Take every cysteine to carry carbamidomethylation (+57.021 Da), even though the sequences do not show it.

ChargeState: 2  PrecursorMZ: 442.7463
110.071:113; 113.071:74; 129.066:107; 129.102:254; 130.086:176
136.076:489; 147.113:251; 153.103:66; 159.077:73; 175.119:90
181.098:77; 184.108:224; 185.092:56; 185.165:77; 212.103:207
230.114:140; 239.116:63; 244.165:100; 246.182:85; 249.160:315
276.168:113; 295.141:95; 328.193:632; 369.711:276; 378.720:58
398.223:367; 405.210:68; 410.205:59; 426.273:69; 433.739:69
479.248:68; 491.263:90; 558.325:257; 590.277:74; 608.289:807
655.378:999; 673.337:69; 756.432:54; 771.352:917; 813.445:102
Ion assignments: 147.113 (y1 +K) | 246.182 (y2 +V) | 558.325 (y5 +NPT) | 655.378 (y6 +P) | 328.193 (y6++) | 756.432 (y7 +T) | 378.720 (y7++) | 813.445 (y8 +G) | 129.066 (b2 +AG) | 230.114 (b3 +T) | 129.102 (y1-H2O) | 130.086 (y1-NH3) | 426.273 (y4-H2O) | 369.711 (y7-H2O++) | 398.223 (y8-H2O++) | 212.103 (b3-H2O) | 433.739 (precursor-H2O++) | 159.077 (int GT) | 410.205 (int TPNP)
Match: AGTPNPTVK
Confidence in the match: 0.99
Modified residues: none
Elemental formula: C38H65N11O13
Theoretical neutral mass: 883.4763 Da
Precursor mass error: +1.9 ppm
Matched intensity: 51%
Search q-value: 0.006
Residues whose order the peaks leave open: N5-T7

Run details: Species sampled: Danio rerio. The sample: material: gut; genotype: wild type. Cleavage enzyme: trypsin. Instrument used: Orbitrap Exploris 480. Fragmentation used: HCD.